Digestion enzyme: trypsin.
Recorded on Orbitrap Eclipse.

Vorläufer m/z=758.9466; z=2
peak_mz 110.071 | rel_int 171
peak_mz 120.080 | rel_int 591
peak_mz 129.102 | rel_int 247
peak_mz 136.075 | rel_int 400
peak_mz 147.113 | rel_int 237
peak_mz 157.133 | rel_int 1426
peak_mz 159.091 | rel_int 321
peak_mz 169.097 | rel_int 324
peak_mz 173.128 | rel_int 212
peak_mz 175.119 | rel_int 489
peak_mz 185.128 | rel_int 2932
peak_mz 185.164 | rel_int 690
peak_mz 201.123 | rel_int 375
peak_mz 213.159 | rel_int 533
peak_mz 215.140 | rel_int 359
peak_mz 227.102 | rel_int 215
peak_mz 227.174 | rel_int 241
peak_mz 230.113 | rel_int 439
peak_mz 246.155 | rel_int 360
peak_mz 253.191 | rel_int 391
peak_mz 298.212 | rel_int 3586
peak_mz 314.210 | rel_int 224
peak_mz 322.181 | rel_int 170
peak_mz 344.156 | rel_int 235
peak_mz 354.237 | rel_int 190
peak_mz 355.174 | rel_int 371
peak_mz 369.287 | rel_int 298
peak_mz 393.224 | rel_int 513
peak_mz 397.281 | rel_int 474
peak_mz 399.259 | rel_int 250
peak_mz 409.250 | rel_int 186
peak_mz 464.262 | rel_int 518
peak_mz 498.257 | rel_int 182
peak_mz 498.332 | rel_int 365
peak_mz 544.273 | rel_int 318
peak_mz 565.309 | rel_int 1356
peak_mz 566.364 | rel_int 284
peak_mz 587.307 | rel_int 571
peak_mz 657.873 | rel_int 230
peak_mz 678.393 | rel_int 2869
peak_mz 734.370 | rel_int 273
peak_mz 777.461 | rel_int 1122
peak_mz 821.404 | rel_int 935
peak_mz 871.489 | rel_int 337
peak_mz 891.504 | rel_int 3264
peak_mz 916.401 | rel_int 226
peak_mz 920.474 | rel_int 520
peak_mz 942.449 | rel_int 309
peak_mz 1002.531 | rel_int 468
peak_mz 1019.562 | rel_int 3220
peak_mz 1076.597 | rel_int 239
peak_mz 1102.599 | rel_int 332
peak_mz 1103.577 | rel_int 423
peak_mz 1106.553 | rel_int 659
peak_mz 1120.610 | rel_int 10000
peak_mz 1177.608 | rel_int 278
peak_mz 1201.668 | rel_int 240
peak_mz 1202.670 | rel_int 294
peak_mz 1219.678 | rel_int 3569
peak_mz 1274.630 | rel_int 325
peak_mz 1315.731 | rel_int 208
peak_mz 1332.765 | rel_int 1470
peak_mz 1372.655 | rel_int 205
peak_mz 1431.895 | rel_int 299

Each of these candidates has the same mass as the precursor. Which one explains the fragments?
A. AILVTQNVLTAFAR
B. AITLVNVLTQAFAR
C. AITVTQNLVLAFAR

Answer: A, AILVTQNVLTAFAR.

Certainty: almost certain
What each peak is: [(1120.610, "y10"), (298.212, "b3"), (1219.678, "y11"), (891.504, "y8"), (1019.562, "y9"), (185.128, "b2"), (678.393, "y6"), (1332.765, "y12"), (157.133, "a2"), (565.309, "y5"), (777.461, "y7"), (185.164, "internal-LV-CO"), (120.080, "immonium F"), (213.159, "internal-LV"), (464.262, "y4"), (393.224, "y3"), (175.119, "y1"), (397.281, "b4"), (1002.531, "y9-NH3"), (230.113, "internal-TQ"), (1103.577, "y10-NH3"), (201.123, "internal-VT"), (498.332, "b5"), (246.155, "y2"), (215.140, "internal-LT"), (1102.599, "y10-H2O"), (369.287, "a4"), (1202.670, "y11-H2O iso1"), (227.174, "internal-IL"), (1201.668, "y11-H2O"), (344.156, "internal-TQN"), (657.873, "y12-H2O^2"), (173.128, "internal-VT-CO"), (1315.731, "y12-NH3")]